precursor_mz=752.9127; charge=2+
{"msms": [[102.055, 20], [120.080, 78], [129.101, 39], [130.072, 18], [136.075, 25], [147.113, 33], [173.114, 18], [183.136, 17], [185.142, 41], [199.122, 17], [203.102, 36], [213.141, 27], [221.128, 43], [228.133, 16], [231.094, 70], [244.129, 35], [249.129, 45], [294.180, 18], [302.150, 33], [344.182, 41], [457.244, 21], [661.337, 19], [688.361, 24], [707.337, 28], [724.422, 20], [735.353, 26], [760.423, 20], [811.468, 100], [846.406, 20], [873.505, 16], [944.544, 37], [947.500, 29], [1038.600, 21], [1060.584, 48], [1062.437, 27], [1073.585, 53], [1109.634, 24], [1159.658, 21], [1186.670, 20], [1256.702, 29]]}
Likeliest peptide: TFFANLPDTLLPR (prob. 90%)
Chemical formula: C71H109N17O19; Calculated monoisotopic mass: 1503.8086 Da; Mass error: +1.5 ppm; Bonds covered: 4 of 12; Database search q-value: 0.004; Order not shown by the fragments: T1-F2, N5-L6, P7-R13
Fragment annotation: 120.080 -> imm. F, 221.128 -> a2, 811.468 -> y7, 1038.600 -> y9, 1109.634 -> y10, 1256.702 -> y11
Likely co-fragmented peptide: FTAIEALNVIESAK (2+, m/z 753.41): 147.113 -> y1, 760.423 -> y7, 873.505 -> y8, 944.544 -> y9, 1073.585 -> y10, 1186.670 -> y11

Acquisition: Digestion of the proteins employed trypsin.